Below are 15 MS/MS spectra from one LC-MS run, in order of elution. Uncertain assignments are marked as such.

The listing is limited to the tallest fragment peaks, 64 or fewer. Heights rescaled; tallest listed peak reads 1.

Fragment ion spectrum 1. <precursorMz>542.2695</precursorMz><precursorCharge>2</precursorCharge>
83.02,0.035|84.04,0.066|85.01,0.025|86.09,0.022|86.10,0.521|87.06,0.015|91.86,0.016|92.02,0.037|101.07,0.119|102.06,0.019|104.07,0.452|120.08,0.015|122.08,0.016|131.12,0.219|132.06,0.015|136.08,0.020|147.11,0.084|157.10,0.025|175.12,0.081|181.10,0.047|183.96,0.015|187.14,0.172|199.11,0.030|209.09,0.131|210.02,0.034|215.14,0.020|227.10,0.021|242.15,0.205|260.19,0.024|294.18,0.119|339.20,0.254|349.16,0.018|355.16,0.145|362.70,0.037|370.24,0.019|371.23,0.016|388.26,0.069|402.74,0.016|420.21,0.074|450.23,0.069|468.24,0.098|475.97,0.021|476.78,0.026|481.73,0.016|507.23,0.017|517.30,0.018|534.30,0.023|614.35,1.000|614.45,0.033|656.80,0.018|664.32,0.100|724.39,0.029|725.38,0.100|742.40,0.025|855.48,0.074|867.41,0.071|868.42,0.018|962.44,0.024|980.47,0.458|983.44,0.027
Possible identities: no reliable match

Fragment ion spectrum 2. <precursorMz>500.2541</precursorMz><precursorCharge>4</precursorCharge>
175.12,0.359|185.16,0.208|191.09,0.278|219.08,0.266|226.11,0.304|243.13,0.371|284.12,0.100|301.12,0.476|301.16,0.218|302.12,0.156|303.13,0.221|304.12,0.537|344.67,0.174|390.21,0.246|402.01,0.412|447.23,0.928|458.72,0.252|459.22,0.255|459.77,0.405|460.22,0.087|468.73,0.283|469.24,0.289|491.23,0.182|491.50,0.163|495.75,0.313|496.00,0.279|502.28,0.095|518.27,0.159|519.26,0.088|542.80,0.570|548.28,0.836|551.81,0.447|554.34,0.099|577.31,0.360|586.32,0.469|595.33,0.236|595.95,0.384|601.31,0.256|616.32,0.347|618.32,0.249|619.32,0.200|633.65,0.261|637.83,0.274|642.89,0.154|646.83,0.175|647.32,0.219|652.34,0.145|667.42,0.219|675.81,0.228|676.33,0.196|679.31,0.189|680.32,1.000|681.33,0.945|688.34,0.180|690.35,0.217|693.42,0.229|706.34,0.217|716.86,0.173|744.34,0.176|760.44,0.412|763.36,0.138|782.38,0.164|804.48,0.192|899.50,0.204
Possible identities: no peptide assigned

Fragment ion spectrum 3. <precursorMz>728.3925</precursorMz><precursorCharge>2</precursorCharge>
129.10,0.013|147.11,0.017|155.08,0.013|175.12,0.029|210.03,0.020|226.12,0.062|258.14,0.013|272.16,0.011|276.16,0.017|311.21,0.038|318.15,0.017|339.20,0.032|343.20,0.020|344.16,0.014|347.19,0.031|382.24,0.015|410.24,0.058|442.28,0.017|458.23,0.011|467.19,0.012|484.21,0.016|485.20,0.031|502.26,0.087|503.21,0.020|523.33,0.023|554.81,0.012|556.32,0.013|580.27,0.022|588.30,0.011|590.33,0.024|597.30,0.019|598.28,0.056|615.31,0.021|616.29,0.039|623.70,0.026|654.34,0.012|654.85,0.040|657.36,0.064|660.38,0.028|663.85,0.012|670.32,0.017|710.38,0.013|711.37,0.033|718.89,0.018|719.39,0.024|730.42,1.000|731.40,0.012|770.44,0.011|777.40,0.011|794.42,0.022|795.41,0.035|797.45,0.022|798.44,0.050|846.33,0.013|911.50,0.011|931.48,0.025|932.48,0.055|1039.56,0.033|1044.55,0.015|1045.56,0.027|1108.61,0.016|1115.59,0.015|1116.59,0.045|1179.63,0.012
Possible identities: {"VAM(ox)VGALNQNPGLR": "fairly high"}
What each peak is: 175.12 y1; 318.15 b3; 410.24 b5-CH4SO; 442.28 y4; 556.32 y5; 719.39 parent-H2O(2+); 911.50 y8; 1039.56 y10

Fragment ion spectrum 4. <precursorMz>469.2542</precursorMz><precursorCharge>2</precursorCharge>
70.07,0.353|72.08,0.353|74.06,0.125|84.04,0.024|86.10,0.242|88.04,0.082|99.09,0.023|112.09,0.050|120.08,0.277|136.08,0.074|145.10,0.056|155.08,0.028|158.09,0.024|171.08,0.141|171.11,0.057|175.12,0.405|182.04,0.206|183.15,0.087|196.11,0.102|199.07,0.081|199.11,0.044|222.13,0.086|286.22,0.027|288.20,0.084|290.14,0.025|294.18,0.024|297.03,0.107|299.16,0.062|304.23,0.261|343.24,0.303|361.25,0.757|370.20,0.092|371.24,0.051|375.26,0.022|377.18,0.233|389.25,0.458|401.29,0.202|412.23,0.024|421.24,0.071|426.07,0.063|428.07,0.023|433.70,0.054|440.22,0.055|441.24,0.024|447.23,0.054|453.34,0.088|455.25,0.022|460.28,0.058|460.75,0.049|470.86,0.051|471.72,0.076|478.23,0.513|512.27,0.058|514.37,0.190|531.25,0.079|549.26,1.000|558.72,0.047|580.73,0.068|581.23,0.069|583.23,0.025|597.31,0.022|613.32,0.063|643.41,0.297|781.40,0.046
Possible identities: no reliable match

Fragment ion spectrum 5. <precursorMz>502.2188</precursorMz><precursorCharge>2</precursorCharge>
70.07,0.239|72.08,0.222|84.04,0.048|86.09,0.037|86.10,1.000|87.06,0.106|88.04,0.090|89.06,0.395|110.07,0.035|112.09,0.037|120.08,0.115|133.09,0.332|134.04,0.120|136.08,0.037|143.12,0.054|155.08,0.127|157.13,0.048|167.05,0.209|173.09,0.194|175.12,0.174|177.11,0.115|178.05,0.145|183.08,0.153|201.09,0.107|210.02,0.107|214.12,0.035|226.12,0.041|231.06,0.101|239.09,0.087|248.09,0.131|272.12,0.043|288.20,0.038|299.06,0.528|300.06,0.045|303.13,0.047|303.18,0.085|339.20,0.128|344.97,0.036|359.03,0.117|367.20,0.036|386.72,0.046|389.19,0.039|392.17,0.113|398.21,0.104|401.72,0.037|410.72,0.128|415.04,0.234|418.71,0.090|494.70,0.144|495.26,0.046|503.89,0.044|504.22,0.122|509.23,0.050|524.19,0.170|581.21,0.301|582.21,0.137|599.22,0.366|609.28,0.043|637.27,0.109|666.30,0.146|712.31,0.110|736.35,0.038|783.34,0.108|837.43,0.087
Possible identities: none found

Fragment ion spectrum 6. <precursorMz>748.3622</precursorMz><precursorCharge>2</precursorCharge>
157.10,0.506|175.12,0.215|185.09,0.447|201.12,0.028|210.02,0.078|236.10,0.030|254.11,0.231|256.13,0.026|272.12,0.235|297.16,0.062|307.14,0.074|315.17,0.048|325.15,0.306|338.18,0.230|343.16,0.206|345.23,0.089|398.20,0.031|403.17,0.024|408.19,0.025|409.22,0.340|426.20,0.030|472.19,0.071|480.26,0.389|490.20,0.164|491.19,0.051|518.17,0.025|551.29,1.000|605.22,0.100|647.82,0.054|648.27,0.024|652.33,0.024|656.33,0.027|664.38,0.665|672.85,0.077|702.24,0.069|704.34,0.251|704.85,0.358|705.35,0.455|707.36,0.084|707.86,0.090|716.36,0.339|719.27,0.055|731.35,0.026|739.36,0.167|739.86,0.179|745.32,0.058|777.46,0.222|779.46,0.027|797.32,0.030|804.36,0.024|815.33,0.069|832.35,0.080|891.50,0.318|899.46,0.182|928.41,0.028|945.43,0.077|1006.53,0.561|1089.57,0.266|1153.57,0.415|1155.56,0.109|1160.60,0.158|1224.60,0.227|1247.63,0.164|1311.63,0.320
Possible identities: not identified

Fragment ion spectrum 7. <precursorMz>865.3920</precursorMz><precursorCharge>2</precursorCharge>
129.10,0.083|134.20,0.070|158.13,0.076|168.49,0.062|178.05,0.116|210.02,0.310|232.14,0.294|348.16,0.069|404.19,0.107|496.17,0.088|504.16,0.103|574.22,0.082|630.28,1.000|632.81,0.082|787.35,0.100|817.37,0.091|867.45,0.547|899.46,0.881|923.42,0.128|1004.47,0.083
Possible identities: none found

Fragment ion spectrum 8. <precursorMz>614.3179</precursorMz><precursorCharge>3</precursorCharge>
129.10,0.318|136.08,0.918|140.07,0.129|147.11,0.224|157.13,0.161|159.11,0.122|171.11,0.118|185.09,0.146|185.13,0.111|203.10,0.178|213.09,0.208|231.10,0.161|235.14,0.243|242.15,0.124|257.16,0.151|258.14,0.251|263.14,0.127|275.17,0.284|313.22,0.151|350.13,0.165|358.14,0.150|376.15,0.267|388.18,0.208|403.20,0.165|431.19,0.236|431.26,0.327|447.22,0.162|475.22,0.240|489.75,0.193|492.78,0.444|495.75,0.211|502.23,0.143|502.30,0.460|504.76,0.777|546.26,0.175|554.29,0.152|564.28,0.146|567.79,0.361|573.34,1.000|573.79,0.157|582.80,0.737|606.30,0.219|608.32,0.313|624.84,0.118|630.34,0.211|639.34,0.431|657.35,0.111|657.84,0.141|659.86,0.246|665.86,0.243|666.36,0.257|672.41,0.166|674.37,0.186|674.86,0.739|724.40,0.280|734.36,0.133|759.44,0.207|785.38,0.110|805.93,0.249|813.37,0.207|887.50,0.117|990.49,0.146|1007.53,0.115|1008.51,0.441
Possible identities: unknown

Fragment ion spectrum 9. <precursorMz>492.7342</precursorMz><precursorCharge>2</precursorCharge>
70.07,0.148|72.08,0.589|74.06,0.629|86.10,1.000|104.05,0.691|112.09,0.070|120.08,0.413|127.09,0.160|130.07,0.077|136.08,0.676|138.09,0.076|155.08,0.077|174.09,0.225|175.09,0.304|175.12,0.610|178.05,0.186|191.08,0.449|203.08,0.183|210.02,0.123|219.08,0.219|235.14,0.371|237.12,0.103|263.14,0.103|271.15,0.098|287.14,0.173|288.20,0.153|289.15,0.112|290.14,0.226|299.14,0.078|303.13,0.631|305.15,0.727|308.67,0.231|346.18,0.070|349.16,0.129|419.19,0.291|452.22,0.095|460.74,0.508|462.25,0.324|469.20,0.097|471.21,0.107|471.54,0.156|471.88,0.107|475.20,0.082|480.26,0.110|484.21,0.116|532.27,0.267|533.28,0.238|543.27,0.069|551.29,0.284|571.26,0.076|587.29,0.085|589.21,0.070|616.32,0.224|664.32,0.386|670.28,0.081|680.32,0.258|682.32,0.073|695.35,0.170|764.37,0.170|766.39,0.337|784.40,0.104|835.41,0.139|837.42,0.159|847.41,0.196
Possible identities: none found

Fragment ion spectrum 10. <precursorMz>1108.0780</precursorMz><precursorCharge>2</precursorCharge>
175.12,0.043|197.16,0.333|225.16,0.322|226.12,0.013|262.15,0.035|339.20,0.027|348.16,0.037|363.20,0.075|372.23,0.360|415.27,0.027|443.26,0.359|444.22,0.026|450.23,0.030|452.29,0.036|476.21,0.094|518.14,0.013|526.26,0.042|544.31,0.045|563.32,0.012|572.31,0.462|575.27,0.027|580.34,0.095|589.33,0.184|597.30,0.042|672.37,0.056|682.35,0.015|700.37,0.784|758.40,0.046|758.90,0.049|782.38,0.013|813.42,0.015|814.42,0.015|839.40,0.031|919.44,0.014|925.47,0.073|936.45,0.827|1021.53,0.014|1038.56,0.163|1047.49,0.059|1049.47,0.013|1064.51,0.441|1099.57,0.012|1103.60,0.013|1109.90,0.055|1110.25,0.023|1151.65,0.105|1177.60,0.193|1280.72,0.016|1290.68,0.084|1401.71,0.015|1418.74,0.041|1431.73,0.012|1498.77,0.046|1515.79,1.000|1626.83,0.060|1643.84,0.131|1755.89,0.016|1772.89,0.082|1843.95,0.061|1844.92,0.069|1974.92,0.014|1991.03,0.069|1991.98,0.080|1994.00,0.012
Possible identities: not identified

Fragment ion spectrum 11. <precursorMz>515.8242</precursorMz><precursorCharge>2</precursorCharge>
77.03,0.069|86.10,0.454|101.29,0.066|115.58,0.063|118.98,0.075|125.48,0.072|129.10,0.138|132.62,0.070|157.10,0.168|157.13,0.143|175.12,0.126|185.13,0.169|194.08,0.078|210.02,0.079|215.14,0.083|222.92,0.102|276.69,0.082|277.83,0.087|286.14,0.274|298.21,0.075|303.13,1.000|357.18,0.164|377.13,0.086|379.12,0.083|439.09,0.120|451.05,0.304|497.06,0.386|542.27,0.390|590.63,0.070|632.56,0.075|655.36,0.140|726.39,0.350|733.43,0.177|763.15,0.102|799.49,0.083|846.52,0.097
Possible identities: {"AILALNLFR": "low"}
What each peak is: 86.10 imm(L/I); 157.13 a2; 175.12 y1; 185.13 b2; 298.21 b3; 733.43 y6; 846.52 y7

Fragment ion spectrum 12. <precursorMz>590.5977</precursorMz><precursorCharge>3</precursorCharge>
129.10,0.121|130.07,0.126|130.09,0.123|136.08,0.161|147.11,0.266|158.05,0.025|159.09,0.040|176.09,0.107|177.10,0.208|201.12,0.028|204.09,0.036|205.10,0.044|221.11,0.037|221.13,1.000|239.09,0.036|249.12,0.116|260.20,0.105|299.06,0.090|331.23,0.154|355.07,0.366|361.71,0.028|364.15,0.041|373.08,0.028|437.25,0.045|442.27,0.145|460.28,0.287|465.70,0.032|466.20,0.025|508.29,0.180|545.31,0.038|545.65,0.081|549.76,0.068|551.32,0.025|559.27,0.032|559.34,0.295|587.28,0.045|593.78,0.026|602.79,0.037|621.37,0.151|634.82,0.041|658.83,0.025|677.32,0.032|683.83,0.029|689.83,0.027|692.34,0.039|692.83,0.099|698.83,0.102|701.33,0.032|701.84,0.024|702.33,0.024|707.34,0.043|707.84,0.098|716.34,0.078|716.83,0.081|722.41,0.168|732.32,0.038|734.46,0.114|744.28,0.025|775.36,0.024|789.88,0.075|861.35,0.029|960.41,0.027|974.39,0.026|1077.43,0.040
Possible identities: none found

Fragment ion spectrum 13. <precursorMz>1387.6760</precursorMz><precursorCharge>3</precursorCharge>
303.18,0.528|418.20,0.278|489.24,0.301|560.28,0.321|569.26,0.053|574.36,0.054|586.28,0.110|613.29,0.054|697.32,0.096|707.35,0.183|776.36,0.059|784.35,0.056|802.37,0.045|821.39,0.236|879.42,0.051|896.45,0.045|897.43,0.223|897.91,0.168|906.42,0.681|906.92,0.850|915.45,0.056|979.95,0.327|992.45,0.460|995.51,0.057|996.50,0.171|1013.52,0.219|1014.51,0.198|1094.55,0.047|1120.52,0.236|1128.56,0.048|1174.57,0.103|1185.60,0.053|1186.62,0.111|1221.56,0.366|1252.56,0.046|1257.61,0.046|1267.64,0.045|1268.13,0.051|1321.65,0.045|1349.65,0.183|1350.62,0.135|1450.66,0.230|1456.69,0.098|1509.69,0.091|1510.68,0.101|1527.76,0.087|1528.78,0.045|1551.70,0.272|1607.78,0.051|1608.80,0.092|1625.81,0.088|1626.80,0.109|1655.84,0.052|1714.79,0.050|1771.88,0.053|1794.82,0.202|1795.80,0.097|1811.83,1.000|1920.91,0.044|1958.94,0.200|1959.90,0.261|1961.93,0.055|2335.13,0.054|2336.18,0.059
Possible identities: none found

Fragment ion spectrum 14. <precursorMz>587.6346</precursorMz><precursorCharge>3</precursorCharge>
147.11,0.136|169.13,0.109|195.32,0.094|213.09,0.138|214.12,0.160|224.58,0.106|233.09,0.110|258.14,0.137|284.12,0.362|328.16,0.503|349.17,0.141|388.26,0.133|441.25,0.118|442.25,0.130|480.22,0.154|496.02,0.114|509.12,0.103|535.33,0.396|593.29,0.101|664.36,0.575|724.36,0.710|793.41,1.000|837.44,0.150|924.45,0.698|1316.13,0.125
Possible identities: {"VNNIPDALMEEFLQK": "high"}
What each peak is: 147.11 y1; 213.09 internal-PD; 214.12 b2; 258.14 y2-NH3; 284.12 internal-PDA; 328.16 b3; 388.26 y3; 441.25 b4; 535.33 y4; 664.36 y5; 724.36 b7; 793.41 y6; 837.44 b8; 924.45 y7

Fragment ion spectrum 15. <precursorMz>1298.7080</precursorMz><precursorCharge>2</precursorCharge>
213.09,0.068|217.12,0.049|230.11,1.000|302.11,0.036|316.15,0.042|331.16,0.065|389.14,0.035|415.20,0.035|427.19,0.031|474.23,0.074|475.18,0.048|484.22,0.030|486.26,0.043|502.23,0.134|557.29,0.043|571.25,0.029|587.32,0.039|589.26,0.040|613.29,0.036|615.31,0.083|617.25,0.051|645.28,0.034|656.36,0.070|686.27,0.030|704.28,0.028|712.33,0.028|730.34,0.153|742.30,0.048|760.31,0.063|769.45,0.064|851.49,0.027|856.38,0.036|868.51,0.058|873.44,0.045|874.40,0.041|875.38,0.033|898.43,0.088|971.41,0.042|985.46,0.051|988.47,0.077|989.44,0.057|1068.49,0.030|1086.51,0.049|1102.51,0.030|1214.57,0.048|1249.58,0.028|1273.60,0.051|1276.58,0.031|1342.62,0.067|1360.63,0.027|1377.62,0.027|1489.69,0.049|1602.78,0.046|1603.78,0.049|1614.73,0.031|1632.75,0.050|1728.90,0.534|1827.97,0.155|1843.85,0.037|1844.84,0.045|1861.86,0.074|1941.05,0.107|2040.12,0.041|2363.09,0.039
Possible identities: {"RSNKAVIVPFEQLNQTLQQINR": "low"}
What each peak is: 1728.90 y14; 1827.97 y15; 1941.05 y16; 2040.12 y17

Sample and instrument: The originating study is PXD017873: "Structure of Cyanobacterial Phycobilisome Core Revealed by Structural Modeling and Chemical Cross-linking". Species sampled: Synechocystis sp. PCC 6803 substr. GT-S. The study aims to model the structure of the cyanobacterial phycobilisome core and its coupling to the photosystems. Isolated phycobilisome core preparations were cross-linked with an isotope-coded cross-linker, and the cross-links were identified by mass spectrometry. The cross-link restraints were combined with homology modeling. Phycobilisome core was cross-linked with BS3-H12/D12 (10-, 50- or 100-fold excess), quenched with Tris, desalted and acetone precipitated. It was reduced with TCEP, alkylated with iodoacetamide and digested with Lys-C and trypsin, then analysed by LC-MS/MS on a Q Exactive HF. Sample conditions: treatment: BS3 chemical cross-linking. Cleavage enzyme: trypsin. Instrument | Q Exactive HF.